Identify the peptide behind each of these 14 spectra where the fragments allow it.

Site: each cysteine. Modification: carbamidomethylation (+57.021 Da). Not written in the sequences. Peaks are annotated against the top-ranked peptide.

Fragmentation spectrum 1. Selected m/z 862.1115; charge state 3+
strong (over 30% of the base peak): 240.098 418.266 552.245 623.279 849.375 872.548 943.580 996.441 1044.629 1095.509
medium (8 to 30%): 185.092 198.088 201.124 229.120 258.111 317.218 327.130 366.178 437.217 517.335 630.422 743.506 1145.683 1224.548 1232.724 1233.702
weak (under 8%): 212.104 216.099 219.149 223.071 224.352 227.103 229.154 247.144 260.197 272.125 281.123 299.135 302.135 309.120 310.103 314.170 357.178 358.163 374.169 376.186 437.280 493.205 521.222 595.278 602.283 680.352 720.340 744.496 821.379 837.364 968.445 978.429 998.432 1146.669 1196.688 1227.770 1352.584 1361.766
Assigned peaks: 260.197 = y2+, 317.218 = y3+, 418.266 = y4+, 517.335 = y5+, 630.422 = y6+, 743.506 = y7+, 872.548 = y8+, 943.580 = y9+, 1044.629 = y10+, 1145.683 = y11+, 1232.724 = y12+, 229.120 = b2+, 366.178 = b3+, 437.217 = b4+, 552.245 = b5+, 623.279 = b6+, 720.340 = b7+, 849.375 = b8+, 996.441 = b9+, 1095.509 = b10+, 1224.548 = b11+, 821.379 = b15++, 978.429 = b9-H2O+, 201.124 = a2+, 968.445 = a9+, 198.088 = internal-QS-H2O, 216.099 = internal-QS, 219.149 = internal-FV-CO, 227.103 = internal-PE, 240.098 = internal-EQ-H2O, 247.144 = internal-FV, 258.111 = internal-EQ, 302.135 = internal-TAE, 314.170 = internal-AEI, 357.178 = internal-VEQ, 374.169 = internal-PEF, 376.186 = internal-EFV, 602.283 = internal-PEFVE
Proposed sequence: (+27.99)-SIHADAPEFVEQSTTAEILVTGIK (80%); alternatively S(+27.99)IHADAPEFVEQSTTAEILVTGIK (10%)
Protein match: ATP synthase subunit beta (SMACR_04164, A0A8S8ZKG8) | Residues: 154-177

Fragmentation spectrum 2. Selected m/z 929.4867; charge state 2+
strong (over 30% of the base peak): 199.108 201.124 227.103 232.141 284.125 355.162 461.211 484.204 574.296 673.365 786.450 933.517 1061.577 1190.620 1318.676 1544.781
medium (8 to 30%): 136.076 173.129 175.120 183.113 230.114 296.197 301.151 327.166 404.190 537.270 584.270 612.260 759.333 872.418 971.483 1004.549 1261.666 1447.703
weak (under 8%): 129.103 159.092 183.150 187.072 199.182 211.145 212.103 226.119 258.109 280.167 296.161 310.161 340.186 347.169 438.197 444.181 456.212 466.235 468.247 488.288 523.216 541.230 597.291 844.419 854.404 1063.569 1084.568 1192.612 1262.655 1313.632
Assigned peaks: 175.120 = y1+, 232.141 = y2+, 347.169 = y3+, 404.190 = y4+, 461.211 = y5+, 574.296 = y6+, 673.365 = y7+, 786.450 = y8+, 933.517 = y9+, 1004.549 = y10+, 1061.577 = y11+, 1190.620 = y12+, 1261.666 = y13+, 1318.676 = y14+, 1544.781 = y16+, 201.124 = b2+, 444.181 = y5-NH3+, 183.113 = b2-H2O+, 296.197 = b3-H2O+, 173.129 = a2+, 183.150 = internal-IP-CO, 187.072 = internal-EG, 199.108 = internal-PE-CO, 211.145 = internal-IP, 227.103 = internal-PE, 258.109 = internal-EGA, 284.125 = internal-PEG, 340.186 = internal-IPE, 355.162 = internal-PEGA, 484.204 = internal-PEGAE, 541.230 = internal-PEGAEG
Proposed sequence: LSIPEGAEGAFLVIGGDGR (99%)
Elemental formula: C82H132N22O27 | Calculated mass: 1856.9632 Da | Error: -2.4 ppm | Explained intensity: 84% | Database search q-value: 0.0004 | Protein match: Phosphoglucomutase (SMACR_04221, A0A8S8ZTC5) | Residues: 43-61 | Cleavage: one end was not made by the enzyme

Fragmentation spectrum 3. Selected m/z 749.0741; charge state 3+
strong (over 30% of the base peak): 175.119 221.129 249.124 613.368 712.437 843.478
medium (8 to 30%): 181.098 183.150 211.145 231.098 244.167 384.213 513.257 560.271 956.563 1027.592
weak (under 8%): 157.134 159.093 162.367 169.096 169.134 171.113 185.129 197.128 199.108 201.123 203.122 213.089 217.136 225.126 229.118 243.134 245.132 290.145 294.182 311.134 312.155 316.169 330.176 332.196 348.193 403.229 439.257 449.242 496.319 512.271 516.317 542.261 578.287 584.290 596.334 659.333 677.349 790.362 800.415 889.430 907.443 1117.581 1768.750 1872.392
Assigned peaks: 175.119 = y1+, 290.145 = y2+, 403.229 = y3+, 516.317 = y4+, 613.368 = y5+, 712.437 = y6+, 843.478 = y7+, 956.563 = y8+, 1027.592 = y9+, 249.124 = b2+, 348.193 = b3+, 449.242 = b4+, 578.287 = b5+, 677.349 = b6+, 907.443 = b8+, 560.271 = b5-H2O+, 889.430 = b8-H2O+, 221.129 = a2+, 157.134 = internal-LA-CO, 169.134 = internal-VP-CO, 171.113 = internal-PT-CO, 181.098 = internal-PT-H2O, 183.150 = internal-PL-CO, 185.129 = internal-LA, 197.128 = internal-VP, 199.108 = internal-PT, 201.123 = internal-VT, 211.145 = internal-PL, 213.089 = internal-TE-H2O, 217.136 = internal-LM-CO, 229.118 = internal-EV, 231.098 = internal-TE, 245.132 = internal-LM, 316.169 = internal-ALM, 439.257 = internal-PLLD
Proposed sequence: TFVTEVTEPTLALMVPLLDR (99%)
Elemental formula: C102H169N23O31S | Calculated mass: 2244.2076 Da | Error: -3.2 ppm | Explained intensity: 83% | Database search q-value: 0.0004 | Protein match: Elongation factor 3 (SMACR_03040, A0A8S8ZNZ7) | Residues: 240-259 | Cleavage: one end was not made by the enzyme

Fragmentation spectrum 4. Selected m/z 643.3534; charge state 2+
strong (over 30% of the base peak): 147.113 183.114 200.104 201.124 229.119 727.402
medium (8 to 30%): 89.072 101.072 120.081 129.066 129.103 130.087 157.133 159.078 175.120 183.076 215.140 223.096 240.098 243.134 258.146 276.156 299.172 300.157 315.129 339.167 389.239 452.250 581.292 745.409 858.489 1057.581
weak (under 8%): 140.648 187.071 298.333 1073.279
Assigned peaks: 147.113 = y1+, 276.156 = y2+, 389.239 = y3+, 745.409 = y6+, 858.489 = y7+, 1057.581 = y9+, 229.119 = b2+, 300.157 = b3+, 129.103 = y1-H2O+, 130.087 = y1-NH3+, 258.146 = y2-H2O+, 727.402 = y6-H2O+, 201.124 = a2+, 159.078 = internal-DA-CO, 187.071 = internal-DA, 200.104 = internal-AQ, 215.140 = internal-LT(+27.99)-CO, 243.134 = internal-LT(+27.99), 315.129 = internal-DAQ, 101.072 = immonium Q
Proposed sequence: LDAQLT(+27.99)QVLEK (85%)
Elemental formula: C56H96N14O20 | Calculated mass: 1284.6925 Da | Error: -0.2 ppm | Explained intensity: 69% | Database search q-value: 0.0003 | Protein match: Biotin carboxylase (SMACR_09567, A0A8S8ZG96) | Residues: 850-860

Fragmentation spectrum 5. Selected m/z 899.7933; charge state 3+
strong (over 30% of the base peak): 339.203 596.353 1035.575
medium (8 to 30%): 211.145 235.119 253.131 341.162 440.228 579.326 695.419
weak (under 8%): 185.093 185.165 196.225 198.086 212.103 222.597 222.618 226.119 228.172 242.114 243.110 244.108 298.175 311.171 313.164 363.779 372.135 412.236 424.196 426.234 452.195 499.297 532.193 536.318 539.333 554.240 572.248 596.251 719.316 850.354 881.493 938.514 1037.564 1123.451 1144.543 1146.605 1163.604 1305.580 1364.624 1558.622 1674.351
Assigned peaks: 499.297 = y4+, 596.353 = y5+, 695.419 = y6+, 881.493 = y7+, 938.514 = y8+, 1035.575 = y9+, 719.316 = b6+, 850.354 = b7+, 1123.451 = b10+, 579.326 = y5-NH3+, 1146.605 = y10-NH3+, 341.162 = b3-H2O+, 185.093 = internal-SP, 211.145 = internal-PI, 212.103 = internal-PN, 226.119 = internal-QP, 244.108 = internal-GW, 298.175 = internal-ISP, 339.203 = internal-PIQ, 372.135 = internal-PNC, 426.234 = internal-SPIQ, 440.228 = internal-PGWV, 572.248 = internal-PNCTV
Proposed sequence: FPNCTVMGTDISPIQPGWVPPNIR via the M+1 peak (90%)
Elemental formula: C121H186N32O34S2 | Calculated mass: 2695.3251 Da | Explained intensity: 79% | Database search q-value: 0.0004 | Protein match: S-adenosyl-L-methionine-dependent methyltransferase (SMACR_09840, A0A8S8Z961) | Residues: 124-147

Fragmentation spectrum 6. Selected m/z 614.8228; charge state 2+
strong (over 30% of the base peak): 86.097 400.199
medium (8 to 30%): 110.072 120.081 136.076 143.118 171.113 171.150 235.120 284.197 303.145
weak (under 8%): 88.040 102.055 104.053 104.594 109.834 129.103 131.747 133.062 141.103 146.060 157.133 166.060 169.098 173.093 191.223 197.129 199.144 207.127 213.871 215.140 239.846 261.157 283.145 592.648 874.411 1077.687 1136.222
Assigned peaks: 303.145 = y2+, 400.199 = y3+, 874.411 = y7+, 171.113 = b2+, 284.197 = b3+, 143.118 = a2+, 173.093 = internal-AT, 235.120 = internal-PH, 86.097 = immonium L/I, 102.055 = immonium E, 104.053 = immonium M, 110.072 = immonium H, 120.081 = immonium F
Proposed sequence: LGLATELMPHF (98%)
Elemental formula: C57H89N13O15S | Calculated mass: 1227.6322 Da | Error: -0.9 ppm | Explained intensity: 71% | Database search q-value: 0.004 | Protein match: Biotin carboxylase (SMACR_09567, A0A8S8ZG96) | Residues: 1657-1667 | Cleavage: one end was not made by the enzyme

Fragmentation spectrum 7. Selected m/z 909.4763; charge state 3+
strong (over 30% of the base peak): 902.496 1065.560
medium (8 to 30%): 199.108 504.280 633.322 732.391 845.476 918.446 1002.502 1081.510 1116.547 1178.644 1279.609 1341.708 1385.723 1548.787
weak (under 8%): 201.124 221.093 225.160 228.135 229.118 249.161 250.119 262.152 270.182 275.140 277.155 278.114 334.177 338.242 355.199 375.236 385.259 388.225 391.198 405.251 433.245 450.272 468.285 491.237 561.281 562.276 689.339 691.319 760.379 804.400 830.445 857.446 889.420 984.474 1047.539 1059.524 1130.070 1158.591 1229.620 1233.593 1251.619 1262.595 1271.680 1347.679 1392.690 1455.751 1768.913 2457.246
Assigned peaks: 262.152 = y2+, 375.236 = y3+, 504.280 = y4+, 633.322 = y5+, 732.391 = y6+, 845.476 = y7+, 902.496 = y8+, 1065.560 = y9+, 1178.644 = y10+, 1341.708 = y11+, 1455.751 = y12+, 1768.913 = y15+, 1130.070 = y20++, 2457.246 = y22+, 857.446 = y23+++, 270.182 = b3+, 468.285 = b5+, 1158.591 = b12+, 1271.680 = b13+, 1385.723 = b14+, 1548.787 = b15+, 450.272 = b5-H2O+, 199.108 = internal-PT, 201.124 = internal-LS, 221.093 = internal-YG, 228.135 = internal-LN, 229.118 = internal-VE, 249.161 = internal-YI-CO, 250.119 = internal-NY-CO, 277.155 = internal-YI, 278.114 = internal-NY, 334.177 = internal-IYG, 391.198 = internal-LNY, 433.245 = internal-YGLV, 491.237 = internal-PAGHQ, 561.281 = internal-PTPAGH, 562.276 = internal-PAGHQA
Proposed sequence: VGLPTPAGHQAELNYIYGLVEELSR (99%)
Elemental formula: C123H192N32O38 | Calculated mass: 2725.4075 Da | Error: -0.2 ppm | Explained intensity: 76% | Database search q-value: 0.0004 | Protein match: Uncharacterized protein (SMACR_05559, A0A8S8ZTV1) | Residues: 14-38 | Cleavage: one end was not made by the enzyme

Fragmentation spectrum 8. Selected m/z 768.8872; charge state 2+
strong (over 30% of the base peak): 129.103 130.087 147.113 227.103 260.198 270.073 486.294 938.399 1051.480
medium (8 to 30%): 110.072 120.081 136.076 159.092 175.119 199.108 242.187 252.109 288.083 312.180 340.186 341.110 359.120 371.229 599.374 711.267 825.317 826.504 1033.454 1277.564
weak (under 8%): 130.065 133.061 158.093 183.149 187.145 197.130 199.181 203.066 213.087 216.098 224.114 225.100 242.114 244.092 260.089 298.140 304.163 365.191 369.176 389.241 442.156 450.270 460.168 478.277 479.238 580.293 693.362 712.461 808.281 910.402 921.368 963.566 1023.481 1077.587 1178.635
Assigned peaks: 147.113 = y1+, 260.198 = y2+, 389.241 = y3+, 486.294 = y4+, 599.374 = y5+, 712.461 = y6+, 826.504 = y7+, 963.566 = y8+, 288.083 = b3+, 359.120 = b4+, 460.168 = b5+, 711.267 = b7+, 825.317 = b8+, 938.399 = b9+, 1051.480 = b10+, 1277.564 = b12+, 129.103 = y1-H2O+, 130.087 = y1-NH3+, 242.187 = y2-H2O+, 371.229 = y3-H2O+, 270.073 = b3-H2O+, 341.110 = b4-H2O+, 442.156 = b5-H2O+, 808.281 = b8-NH3+, 921.368 = b9-NH3+, 260.089 = a3+, 910.402 = a9+, 1023.481 = a10+, 199.108 = internal-PE-CO, 203.066 = internal-DS, 216.098 = internal-TN, 224.114 = internal-NH-CO, 227.103 = internal-PE, 252.109 = internal-NH, 340.186 = internal-LPE, 365.191 = internal-HNL, 478.277 = internal-HNLL, 479.238 = internal-NHNL, 110.072 = immonium H
Proposed sequence: (+27.99)-GDSATNHNLLPEIK (85%)
Elemental formula: C65H105N19O24 | Calculated mass: 1535.7580 Da | Error: +1.2 ppm | Explained intensity: 86% | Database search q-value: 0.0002 | Protein match: calcium/calmodulin-dependent protein kinase (SMACR_04619, A0A8S9A796) | Residues: 280-293

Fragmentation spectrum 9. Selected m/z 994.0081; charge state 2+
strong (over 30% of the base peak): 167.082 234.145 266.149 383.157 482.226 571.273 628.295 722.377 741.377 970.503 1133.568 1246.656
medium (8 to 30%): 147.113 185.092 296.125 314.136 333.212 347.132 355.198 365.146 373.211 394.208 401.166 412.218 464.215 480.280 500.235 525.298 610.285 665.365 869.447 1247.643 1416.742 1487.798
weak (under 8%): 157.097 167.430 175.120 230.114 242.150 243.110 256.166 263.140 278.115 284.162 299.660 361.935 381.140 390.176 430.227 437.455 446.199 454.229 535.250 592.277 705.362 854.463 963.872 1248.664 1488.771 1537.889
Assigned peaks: 147.113 = y1+, 234.145 = y2+, 333.212 = y3+, 480.280 = y4+, 665.365 = y6+, 722.377 = y7+, 869.447 = y8+, 970.503 = y9+, 1133.568 = y10+, 1246.656 = y11+, 1416.742 = y13+, 1487.798 = y14+, 314.136 = b3+, 401.166 = b4+, 500.235 = b5+, 571.273 = b6+, 628.295 = b7+, 741.377 = b8+, 854.463 = b9+, 705.362 = y7-NH3+, 296.125 = b3-H2O+, 383.157 = b4-H2O+, 482.226 = b5-H2O+, 610.285 = b7-H2O+, 1247.643 = b12-H2O+, 157.097 = internal-PS-CO, 167.082 = internal-PS-H2O, 185.092 = internal-PS, 242.150 = internal-AGI, 243.110 = internal-GGQ, 266.149 = internal-PSV-H2O, 284.162 = internal-PSV, 355.198 = internal-PSVA, 390.176 = internal-FGGQ, 412.218 = internal-PSVAG
Proposed sequence: (+27.99)-STPSVAGIIYTFGGQFVSK (85%)
Elemental formula: C92H139N21O28 | Calculated mass: 1986.0098 Da | Error: -4.1 ppm | Explained intensity: 85% | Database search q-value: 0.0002 | Protein match: ATP citrate synthase (acl1, A0A8S8ZNB4) | Residues: 82-100

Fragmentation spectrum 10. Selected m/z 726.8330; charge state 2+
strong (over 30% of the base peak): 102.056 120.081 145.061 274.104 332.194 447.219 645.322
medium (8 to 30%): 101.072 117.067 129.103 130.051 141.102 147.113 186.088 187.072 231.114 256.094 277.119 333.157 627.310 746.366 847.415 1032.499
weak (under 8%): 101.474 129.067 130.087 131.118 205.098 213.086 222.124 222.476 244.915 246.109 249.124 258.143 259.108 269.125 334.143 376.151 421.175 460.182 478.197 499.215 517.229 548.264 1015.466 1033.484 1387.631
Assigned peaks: 147.113 = y1+, 332.194 = y3+, 447.219 = y4+, 548.264 = y5+, 645.322 = y6+, 746.366 = y7+, 847.415 = y8+, 1032.499 = y10+, 145.061 = b2+, 274.104 = b3+, 421.175 = b4+, 478.197 = b5+, 129.103 = y1-H2O+, 130.087 = y1-NH3+, 258.143 = y2-NH3+, 627.310 = y6-H2O+, 1015.466 = y10-NH3+, 256.094 = b3-H2O+, 460.182 = b5-H2O+, 117.067 = a2+, 246.109 = a3+, 186.088 = internal-GQ, 187.072 = internal-GE, 205.098 = internal-FG, 249.124 = internal-EF-CO, 259.108 = internal-EF-H2O, 277.119 = internal-EF, 333.157 = internal-FGQ, 334.143 = internal-GEF, 499.215 = internal-PTN(+0.98)GQ, 101.072 = immonium Q, 102.056 = immonium E, 120.081 = immonium F
Proposed sequence: SGEFGQTTPTN(+0.98)GQK (98%)
Elemental formula: C60H93N17O25 | Calculated mass: 1451.6529 Da | Error: -1.0 ppm | Explained intensity: 88% | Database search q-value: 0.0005 | Protein match: Beta-xylanase (SMACR_08023, A0A8S8ZT13) | Residues: 80-93

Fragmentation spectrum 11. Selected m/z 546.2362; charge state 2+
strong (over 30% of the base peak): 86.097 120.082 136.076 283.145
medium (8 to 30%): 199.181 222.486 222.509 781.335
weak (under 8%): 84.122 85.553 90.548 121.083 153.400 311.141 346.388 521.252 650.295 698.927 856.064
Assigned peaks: 521.252 = y4+, 650.295 = y5+, 781.335 = y6+, 311.141 = b2+, 283.145 = a2+, 120.082 = immonium F, 136.076 = immonium Y, 121.083 = immonium F isotope
Proposed sequence: YFMEMNTR (70%)

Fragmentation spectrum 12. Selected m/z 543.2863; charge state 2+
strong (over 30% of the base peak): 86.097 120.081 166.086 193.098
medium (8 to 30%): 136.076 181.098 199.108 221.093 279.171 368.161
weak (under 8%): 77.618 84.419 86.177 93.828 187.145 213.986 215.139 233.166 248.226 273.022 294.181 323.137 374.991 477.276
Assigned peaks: 166.086 = y1+, 279.171 = y2+, 477.276 = y4+, 221.093 = b2+, 368.161 = b3+, 193.098 = a2+, 181.098 = internal-PT-H2O, 187.145 = internal-TI-CO, 199.108 = internal-PT, 215.139 = internal-TI, 86.097 = immonium L/I, 120.081 = immonium F, 136.076 = immonium Y
Proposed sequence: GYFIQPTIF (98%)
Elemental formula: C55H76N10O13 | Calculated mass: 1084.5593 Da | Error: -1.2 ppm | Explained intensity: 89% | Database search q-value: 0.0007 | Protein match: Aldehyde dehydrogenase (SMACR_08869, A0A8S8ZEQ2) | Residues: 376-384 | Cleavage: one end was not made by the enzyme

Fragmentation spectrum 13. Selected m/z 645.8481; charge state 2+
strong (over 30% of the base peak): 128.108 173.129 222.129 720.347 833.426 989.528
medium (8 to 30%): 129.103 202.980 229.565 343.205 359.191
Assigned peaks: 720.347 = y7+, 833.426 = y8+, 989.528 = y10+, 359.191 = b4+, 129.103 = y1-H2O+, 173.129 = a2+
Proposed sequence: VTTGVLASTQAS(+27.99)K (15%); alternatively VTTGVLAS(+27.99)TQASK (15%); alternatively VTTGVLAST(+27.99)QASK (10%)

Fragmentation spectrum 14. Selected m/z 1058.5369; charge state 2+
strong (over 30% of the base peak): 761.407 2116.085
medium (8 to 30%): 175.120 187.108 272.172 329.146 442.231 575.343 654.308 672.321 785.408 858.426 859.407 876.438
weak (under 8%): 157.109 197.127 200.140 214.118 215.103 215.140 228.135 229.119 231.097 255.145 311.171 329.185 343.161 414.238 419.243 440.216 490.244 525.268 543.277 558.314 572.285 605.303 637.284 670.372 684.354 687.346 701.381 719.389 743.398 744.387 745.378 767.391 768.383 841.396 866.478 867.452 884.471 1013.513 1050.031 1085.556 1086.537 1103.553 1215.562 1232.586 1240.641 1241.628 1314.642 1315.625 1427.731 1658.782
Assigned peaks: 175.120 = y1+, 272.172 = y2+, 575.343 = y4+, 761.407 = y6+, 876.438 = y7+, 1103.553 = y9+, 215.103 = b2+, 329.146 = b3+, 442.231 = b4+, 543.277 = b5+, 672.321 = b6+, 785.408 = b7+, 884.471 = b8+, 1013.513 = b9+, 1240.641 = b11+, 157.109 = y1-H2O+, 255.145 = y2-NH3+, 558.314 = y4-NH3+, 743.398 = y6-H2O+, 744.387 = y6-NH3+, 858.426 = y7-H2O+, 859.407 = y7-NH3+, 1085.556 = y9-H2O+, 1086.537 = y9-NH3+, 1215.562 = y10-NH3+, 1314.642 = y11-NH3+, 1427.731 = y12-NH3+, 525.268 = b5-H2O+, 654.308 = b6-H2O+, 767.391 = b7-H2O+, 768.383 = b7-NH3+, 867.452 = b8-NH3+, 187.108 = a2+, 414.238 = a4+, 1050.031 = p-NH3++, 197.127 = internal-LT-H2O, 200.140 = internal-NL-CO, 214.118 = internal-VN, 215.140 = internal-LT, 228.135 = internal-NL, 229.119 = internal-VE, 231.097 = internal-TE, 311.171 = internal-NLT-H2O, 329.185 = internal-NLT, 343.161 = internal-VEN, 490.244 = internal-GEFR
Proposed sequence: DVNLTEIVENIN(+0.98)GEFRPR (99%)
Elemental formula: C91H146N26O32 | Calculated mass: 2115.0596 Da | Error: -0.2 ppm | Explained intensity: 83% | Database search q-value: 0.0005 | Protein match: Cyanovirin-N domain-containing protein (SMACR_00708, A0A8S8ZT63) | Residues: 93-110

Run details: Origin (species): Sordaria macrospora. The protease used was trypsin. Measured on Q Exactive HF. The peak lists were processed by MaxQuant, which moves fragments of known charge to their 1+ m/z.